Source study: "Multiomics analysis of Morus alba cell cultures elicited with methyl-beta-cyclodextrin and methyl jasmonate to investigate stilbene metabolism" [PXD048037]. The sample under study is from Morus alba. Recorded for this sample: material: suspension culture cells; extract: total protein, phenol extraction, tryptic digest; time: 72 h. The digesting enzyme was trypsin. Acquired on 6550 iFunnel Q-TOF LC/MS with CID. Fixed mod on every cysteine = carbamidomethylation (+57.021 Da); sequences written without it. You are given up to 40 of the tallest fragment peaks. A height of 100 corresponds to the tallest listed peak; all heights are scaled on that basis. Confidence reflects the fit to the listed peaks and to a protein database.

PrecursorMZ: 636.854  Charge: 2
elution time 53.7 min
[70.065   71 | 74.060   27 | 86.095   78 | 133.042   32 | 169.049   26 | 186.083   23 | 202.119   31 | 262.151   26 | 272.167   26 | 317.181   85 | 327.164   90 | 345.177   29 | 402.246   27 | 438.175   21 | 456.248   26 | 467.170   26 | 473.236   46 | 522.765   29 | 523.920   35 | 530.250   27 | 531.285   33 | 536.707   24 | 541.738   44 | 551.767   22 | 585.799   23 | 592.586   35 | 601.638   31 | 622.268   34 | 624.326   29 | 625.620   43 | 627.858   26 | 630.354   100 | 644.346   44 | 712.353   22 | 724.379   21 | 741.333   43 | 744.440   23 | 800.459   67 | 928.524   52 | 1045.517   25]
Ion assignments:
m/z 402.246: y3 +QVR
m/z 531.285: y4 +E
m/z 630.354: y5 +V
m/z 800.459: y7 +GI
m/z 928.524: y8 +Q
m/z 345.177: b4
m/z 473.236: b5 +Q
m/z 530.250: b6 +G
m/z 456.248: y8-NH3^2
m/z 327.164: b4-H2O
m/z 317.181: a4
m/z 86.095: immonium L/I
Best hit: GSSLQGIVEQVR
ID confidence: good, 90%
PTMs: none
Chemical formula: C53H93N17O19
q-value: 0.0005
Order taken from the database: G1-L4, Q10-R12